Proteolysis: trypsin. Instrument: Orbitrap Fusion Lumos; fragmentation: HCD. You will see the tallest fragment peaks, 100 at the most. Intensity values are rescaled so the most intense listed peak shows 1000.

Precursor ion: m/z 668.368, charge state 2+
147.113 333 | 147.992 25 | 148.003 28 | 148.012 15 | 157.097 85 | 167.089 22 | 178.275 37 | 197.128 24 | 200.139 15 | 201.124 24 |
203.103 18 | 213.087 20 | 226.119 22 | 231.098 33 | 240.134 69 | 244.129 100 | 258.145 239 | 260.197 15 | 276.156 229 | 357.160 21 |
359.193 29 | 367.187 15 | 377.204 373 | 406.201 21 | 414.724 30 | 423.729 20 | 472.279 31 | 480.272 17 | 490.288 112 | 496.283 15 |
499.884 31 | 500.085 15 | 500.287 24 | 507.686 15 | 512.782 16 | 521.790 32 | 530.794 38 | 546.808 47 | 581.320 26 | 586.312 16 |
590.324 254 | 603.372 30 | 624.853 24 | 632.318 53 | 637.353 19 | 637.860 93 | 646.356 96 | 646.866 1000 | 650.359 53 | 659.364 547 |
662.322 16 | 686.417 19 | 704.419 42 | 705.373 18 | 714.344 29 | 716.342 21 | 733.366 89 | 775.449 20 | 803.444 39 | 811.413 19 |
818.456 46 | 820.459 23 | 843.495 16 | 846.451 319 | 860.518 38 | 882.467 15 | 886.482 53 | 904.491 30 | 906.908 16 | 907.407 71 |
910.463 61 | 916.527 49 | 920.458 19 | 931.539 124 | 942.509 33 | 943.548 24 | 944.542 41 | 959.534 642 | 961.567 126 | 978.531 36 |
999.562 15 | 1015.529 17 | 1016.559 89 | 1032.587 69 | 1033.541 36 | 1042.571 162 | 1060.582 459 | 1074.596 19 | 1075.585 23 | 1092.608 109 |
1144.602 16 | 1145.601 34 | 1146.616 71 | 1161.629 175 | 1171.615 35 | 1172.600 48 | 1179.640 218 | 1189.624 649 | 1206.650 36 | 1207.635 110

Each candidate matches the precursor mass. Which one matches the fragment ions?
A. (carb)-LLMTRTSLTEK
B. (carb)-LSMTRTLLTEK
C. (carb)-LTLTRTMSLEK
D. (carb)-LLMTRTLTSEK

(carb)-LSMTRTLLTEK, option B.

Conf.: fairly high, 85%
Ion assignments: 147.11 (y1), 276.16 (y2), 377.20 (y3), 490.29 (y4), 603.37 (y5), 704.42 (y6), 860.52 (y7), 961.57 (y8), 1092.61 (y9), 546.81 (y9++), 1179.64 (y10), 590.32 (y10++), 157.10 (b1), 244.13 (b2), 632.32 (b5), 733.37 (b6), 367.19 (b6++), 846.45 (b7), 423.73 (b7++), 959.53 (b8), 480.27 (b8++), 1060.58 (b9), 530.79 (b9++), 1189.62 (b10), 258.15 (y2-H2O), 359.19 (y3-H2O), 472.28 (y4-H2O), 843.50 (y7-NH3), 944.54 (y8-NH3), 1074.60 (y9-H2O), 1075.59 (y9-NH3), 1161.63 (y10-H2O), 581.32 (y10-H2O++), 226.12 (b2-H2O), 357.16 (b3-H2O), 716.34 (b6-NH3), 414.72 (b7-H2O++), 942.51 (b8-NH3), 1042.57 (b9-H2O), 521.79 (b9-H2O++), 1171.62 (b10-H2O), 1172.60 (b10-NH3), 586.31 (b10-H2O++), 705.37 (a6), 818.46 (a7), 931.54 (a8), 1032.59 (a9), 659.36 (precursor-H2O++), 203.10 (internal TE-CO), 213.09 (internal TE-H2O), 231.10 (internal TE)